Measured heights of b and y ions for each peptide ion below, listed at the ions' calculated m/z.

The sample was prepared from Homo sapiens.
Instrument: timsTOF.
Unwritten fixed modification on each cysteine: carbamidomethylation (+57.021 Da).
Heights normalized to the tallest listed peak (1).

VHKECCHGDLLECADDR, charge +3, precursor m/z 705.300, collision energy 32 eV
m/z: 290.146 Int.: 0.54 [y2]
m/z: 365.230 Int.: 0.61 [b3]
m/z: 476.200 Int.: 0.67 [b7^2]
m/z: 476.210 Int.: 0.58 [y4]
m/z: 494.272 Int.: 0.50 [b4]
m/z: 562.224 Int.: 0.08 [b9^2]
m/z: 618.766 Int.: 0.43 [b10^2]
m/z: 636.241 Int.: 0.43 [y5]
m/z: 739.829 Int.: 0.79 [b12^2]
m/z: 765.283 Int.: 0.67 [y6]
m/z: 810.814 Int.: 0.51 [y13^2]
m/z: 814.333 Int.: 0.27 [b6]
m/z: 819.845 Int.: 0.53 [b13^2]
m/z: 875.335 Int.: 0.91 [y14^2]
m/z: 878.367 Int.: 0.93 [y7]
m/z: 912.877 Int.: 0.87 [b15^2]
m/z: 939.382 Int.: 0.47 [y15^2]
m/z: 970.390 Int.: 0.14 [b16^2]
m/z: 991.451 Int.: 0.07 [y8]
m/z: 1007.912 Int.: 1.00 [y16^2]
m/z: 1163.500 Int.: 0.62 [y10]

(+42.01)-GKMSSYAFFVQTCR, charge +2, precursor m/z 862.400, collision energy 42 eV
m/z: 564.256 Int.: 0.63 [y4]
m/z: 663.324 Int.: 0.21 [y5]
m/z: 767.339 Int.: 1.00 [b7]
m/z: 810.393 Int.: 0.29 [y6]
m/z: 957.461 Int.: 0.45 [y7]
m/z: 1028.498 Int.: 0.45 [y8]
m/z: 1191.562 Int.: 0.72 [y9]
m/z: 1278.594 Int.: 0.45 [y10]
m/z: 1365.626 Int.: 0.35 [y11]

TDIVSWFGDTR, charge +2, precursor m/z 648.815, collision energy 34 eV
m/z: 276.167 Int.: 0.41 [y2]
m/z: 330.166 Int.: 0.28 [b3]
m/z: 448.215 Int.: 0.42 [y4]
m/z: 516.266 Int.: 0.15 [b5]
m/z: 595.283 Int.: 0.22 [y5]
m/z: 781.363 Int.: 0.91 [y6]
m/z: 868.395 Int.: 1.00 [y7]
m/z: 967.463 Int.: 0.30 [y8]
m/z: 1195.574 Int.: 0.33 [y10]

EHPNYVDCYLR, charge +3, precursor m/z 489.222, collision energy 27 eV
m/z: 267.109 Int.: 0.67 [b2]
m/z: 288.203 Int.: 0.56 [y2]
m/z: 364.162 Int.: 0.47 [b3]
m/z: 451.266 Int.: 0.35 [y3]
m/z: 478.204 Int.: 0.42 [b4]
m/z: 611.297 Int.: 0.73 [y4]
m/z: 641.268 Int.: 0.48 [b5]
m/z: 726.324 Int.: 1.00 [y5]
m/z: 740.336 Int.: 0.50 [b6]
m/z: 825.392 Int.: 0.41 [y6]
m/z: 855.363 Int.: 0.77 [b7]

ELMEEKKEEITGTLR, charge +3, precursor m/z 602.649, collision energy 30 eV
m/z: 389.251 Int.: 0.74 [y3]
m/z: 446.272 Int.: 0.81 [y4]
m/z: 547.320 Int.: 0.74 [y5]
m/z: 630.313 Int.: 0.10 [b10^2]
m/z: 632.260 Int.: 0.19 [b5]
m/z: 652.364 Int.: 0.86 [y11^2]
m/z: 660.404 Int.: 0.39 [y6]
m/z: 716.886 Int.: 0.73 [y12^2]
m/z: 782.406 Int.: 1.00 [y13^2]
m/z: 789.446 Int.: 0.52 [y7]
m/z: 838.948 Int.: 0.70 [y14^2]
m/z: 918.489 Int.: 0.46 [y8]
m/z: 1046.584 Int.: 0.26 [y9]
m/z: 1146.535 Int.: 0.35 [b9]

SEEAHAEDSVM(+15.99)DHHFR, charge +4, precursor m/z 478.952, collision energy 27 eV
m/z: 217.082 Int.: 0.38 [b2]
m/z: 322.187 Int.: 0.55 [y2]
m/z: 346.124 Int.: 0.26 [b3]
m/z: 417.162 Int.: 0.46 [b4]
m/z: 429.687 Int.: 0.38 [y6^2]
m/z: 435.167 Int.: 0.49 [b8^2]
m/z: 459.246 Int.: 0.36 [y3]
m/z: 479.222 Int.: 0.21 [y7^2]
m/z: 522.738 Int.: 0.84 [y8^2]
m/z: 580.251 Int.: 0.51 [y9^2]
m/z: 596.305 Int.: 0.26 [y4]
m/z: 644.772 Int.: 0.61 [y10^2]
m/z: 680.291 Int.: 1.00 [y11^2]
m/z: 711.332 Int.: 0.36 [y5]
m/z: 858.368 Int.: 0.27 [y6]
m/z: 869.327 Int.: 0.19 [b8]
m/z: 956.359 Int.: 0.49 [b9]

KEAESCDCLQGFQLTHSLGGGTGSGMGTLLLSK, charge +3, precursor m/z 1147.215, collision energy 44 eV
m/z: 234.145 Int.: 0.58 [y2]
m/z: 258.145 Int.: 0.96 [b2]
m/z: 329.182 Int.: 0.57 [b3]
m/z: 347.229 Int.: 0.56 [y3]
m/z: 458.225 Int.: 1.00 [b4]
m/z: 460.313 Int.: 0.17 [y4]
m/z: 490.676 Int.: 0.44 [b8^2]
m/z: 545.257 Int.: 0.38 [b5]
m/z: 573.397 Int.: 0.36 [y5]
m/z: 639.758 Int.: 0.40 [b11^2]
m/z: 668.350 Int.: 0.49 [y15^2]
m/z: 674.445 Int.: 0.43 [y6]
m/z: 705.287 Int.: 0.20 [b6]
m/z: 713.292 Int.: 0.68 [b12^2]
m/z: 731.466 Int.: 0.61 [y7]
m/z: 768.409 Int.: 0.54 [y17^2]
m/z: 777.322 Int.: 0.40 [b13^2]
m/z: 820.314 Int.: 0.52 [b7]
m/z: 836.938 Int.: 0.53 [y18^2]
m/z: 862.507 Int.: 0.45 [y8]
m/z: 884.387 Int.: 0.57 [b15^2]
m/z: 887.462 Int.: 0.79 [y19^2]
m/z: 919.528 Int.: 0.24 [y9]
m/z: 944.004 Int.: 0.78 [y20^2]
m/z: 952.917 Int.: 0.96 [b16^2]
m/z: 980.345 Int.: 0.30 [b8]
m/z: 996.433 Int.: 0.32 [b17^2]
m/z: 1006.560 Int.: 0.81 [y10]
m/z: 1008.033 Int.: 0.78 [y21^2]
m/z: 1052.975 Int.: 0.71 [b18^2]
m/z: 1063.582 Int.: 0.73 [y11]
m/z: 1081.486 Int.: 0.44 [b19^2]
m/z: 1081.567 Int.: 0.70 [y22^2]
m/z: 1093.429 Int.: 0.51 [b9]
m/z: 1109.996 Int.: 0.86 [b20^2]
m/z: 1110.078 Int.: 0.46 [y23^2]
m/z: 1138.507 Int.: 0.94 [b21^2]
m/z: 1164.629 Int.: 0.18 [y12]
m/z: 1174.107 Int.: 0.20 [y24^2]
m/z: 1189.031 Int.: 0.73 [b22^2]
m/z: 1217.542 Int.: 0.68 [b23^2]
m/z: 1221.487 Int.: 0.44 [b10]
m/z: 1221.651 Int.: 0.75 [y13]
m/z: 1230.649 Int.: 0.46 [y25^2]
m/z: 1261.058 Int.: 0.20 [b24^2]
m/z: 1278.509 Int.: 0.20 [b11]
m/z: 1289.568 Int.: 0.69 [b25^2]
m/z: 1310.665 Int.: 0.18 [y26^2]
m/z: 1335.694 Int.: 0.64 [y15]
m/z: 1368.178 Int.: 0.33 [y27^2]
m/z: 1383.599 Int.: 0.65 [b27^2]
m/z: 1425.577 Int.: 0.38 [b12]
m/z: 1434.123 Int.: 0.56 [b28^2]
m/z: 1448.193 Int.: 0.34 [y28^2]
m/z: 1490.665 Int.: 0.52 [b29^2]
m/z: 1491.710 Int.: 0.32 [y29^2]
m/z: 1535.810 Int.: 0.40 [y17]
m/z: 1547.207 Int.: 0.23 [b30^2]
m/z: 1553.636 Int.: 0.47 [b13]
m/z: 1656.271 Int.: 0.22 [y32^2]
m/z: 1666.720 Int.: 0.20 [b14]
m/z: 1672.869 Int.: 0.27 [y18]